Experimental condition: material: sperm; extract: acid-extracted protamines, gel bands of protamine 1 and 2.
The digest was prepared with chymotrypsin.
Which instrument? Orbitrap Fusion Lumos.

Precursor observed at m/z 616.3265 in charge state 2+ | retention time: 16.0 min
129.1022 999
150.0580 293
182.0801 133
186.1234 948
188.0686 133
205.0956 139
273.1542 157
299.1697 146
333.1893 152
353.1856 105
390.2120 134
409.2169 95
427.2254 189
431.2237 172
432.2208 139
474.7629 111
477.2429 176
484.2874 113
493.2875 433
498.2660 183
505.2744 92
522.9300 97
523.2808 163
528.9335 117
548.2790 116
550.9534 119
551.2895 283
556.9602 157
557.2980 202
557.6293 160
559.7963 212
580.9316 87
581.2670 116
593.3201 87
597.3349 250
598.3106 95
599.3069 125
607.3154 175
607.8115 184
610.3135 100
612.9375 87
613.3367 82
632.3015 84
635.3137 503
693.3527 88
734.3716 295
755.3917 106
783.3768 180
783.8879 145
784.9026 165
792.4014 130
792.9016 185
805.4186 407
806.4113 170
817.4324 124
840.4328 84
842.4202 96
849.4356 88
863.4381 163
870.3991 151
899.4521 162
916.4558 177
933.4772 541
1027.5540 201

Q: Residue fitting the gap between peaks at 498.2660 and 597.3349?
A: The difference is 99.0689, which corresponds to valine (V), residue mass 99.0684.

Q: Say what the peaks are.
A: 205.0956 = y1 | 333.1893 = y2 | 390.2120 = y3 | 477.2429 = y4 | 548.2790 = y5 | 635.3137 = y6 | 734.3716 = y7 | 805.4186 = y8 | 933.4772 = y9 | 559.7963 = y11 2+ | 299.1697 = b3 | 427.2254 = b4 | 498.2660 = b5 | 597.3349 = b6 | 755.3917 = b8 | 842.4202 = b9 | 899.4521 = b10 | 1027.5540 = b11 | 916.4558 = y9-NH3 | 551.2895 = y11-NH3 2+ | 409.2169 = b4-H2O | 505.2744 = b11-H2O 2+ | 607.3154 = precursor-H2O 2+ | 607.8115 = precursor-NH3 2+ | 186.1234 = internal-GK | 273.1542 = internal-SGK

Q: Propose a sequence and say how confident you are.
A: (ac)-AGKQAVSASGKW
Posterior probability: 0.99

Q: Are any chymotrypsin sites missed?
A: Missed sites: 0.

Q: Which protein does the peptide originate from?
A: Cytochrome b-c1 complex subunit 7 (UQCRB, P14927), residues 2 to 13.

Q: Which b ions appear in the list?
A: b3, b4, b5, b6, b8, b9, b10 and b11.